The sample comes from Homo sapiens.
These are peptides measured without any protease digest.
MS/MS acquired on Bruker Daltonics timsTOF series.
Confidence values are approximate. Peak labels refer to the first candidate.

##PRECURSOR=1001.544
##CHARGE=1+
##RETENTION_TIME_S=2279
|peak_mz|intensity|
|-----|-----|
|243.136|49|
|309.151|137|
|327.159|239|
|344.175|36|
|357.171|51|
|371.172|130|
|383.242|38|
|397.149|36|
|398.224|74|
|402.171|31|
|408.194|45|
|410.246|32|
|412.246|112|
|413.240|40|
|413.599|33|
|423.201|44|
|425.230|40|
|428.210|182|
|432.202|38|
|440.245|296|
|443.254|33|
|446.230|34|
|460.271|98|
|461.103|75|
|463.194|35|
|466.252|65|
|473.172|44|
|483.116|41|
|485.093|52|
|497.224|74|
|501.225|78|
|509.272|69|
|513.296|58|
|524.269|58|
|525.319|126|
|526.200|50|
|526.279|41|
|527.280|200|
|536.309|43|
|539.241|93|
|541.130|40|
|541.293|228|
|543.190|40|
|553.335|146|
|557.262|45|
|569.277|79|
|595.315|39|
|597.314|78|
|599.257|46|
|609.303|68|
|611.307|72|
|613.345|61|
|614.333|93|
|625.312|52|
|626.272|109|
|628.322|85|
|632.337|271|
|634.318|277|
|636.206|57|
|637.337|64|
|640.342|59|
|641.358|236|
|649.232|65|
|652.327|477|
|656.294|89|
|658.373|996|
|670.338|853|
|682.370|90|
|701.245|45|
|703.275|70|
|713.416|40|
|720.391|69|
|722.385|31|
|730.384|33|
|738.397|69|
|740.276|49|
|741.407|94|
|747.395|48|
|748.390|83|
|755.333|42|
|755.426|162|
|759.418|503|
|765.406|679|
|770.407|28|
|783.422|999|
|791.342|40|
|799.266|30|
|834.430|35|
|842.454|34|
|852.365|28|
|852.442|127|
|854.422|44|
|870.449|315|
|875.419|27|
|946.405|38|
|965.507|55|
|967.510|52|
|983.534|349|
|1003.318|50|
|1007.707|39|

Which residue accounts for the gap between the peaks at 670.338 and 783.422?
gap=113.084; residue=leucine or isoleucine (L/I); residue mass=113.084

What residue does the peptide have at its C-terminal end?
Leucine or isoleucine (L/I).

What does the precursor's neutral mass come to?
Subtract 1.00728 from the m/z and multiply the result by 1: 1000.537 Da.

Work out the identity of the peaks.
y(4) (460.271); y(6) +PT (658.373); y(7) +T (759.418); b(2) +IE (243.136); b(3) +T (344.175); b(6) +PTQ (670.338); b(7) +I (783.422); b(8) +S (870.449); y(4)-NH3 (443.254); y(6)-NH3 (641.358); y(7)-H2O (741.407); b(5)-H2O (524.269); b(6)-H2O (652.327); b(7)-H2O (765.406); b(8)-H2O (852.442); a(7) (755.426); a(8) (842.454); prec-H2O (983.534); internal-PTQ-H2O (309.151); internal-PTQ (327.159); internal-TPTQ (428.210); internal-PTQI (440.245); internal-PTQIS (527.280)

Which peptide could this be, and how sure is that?
IETPTQISL (prob. 0.99)

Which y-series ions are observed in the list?
y4, y6 and y7.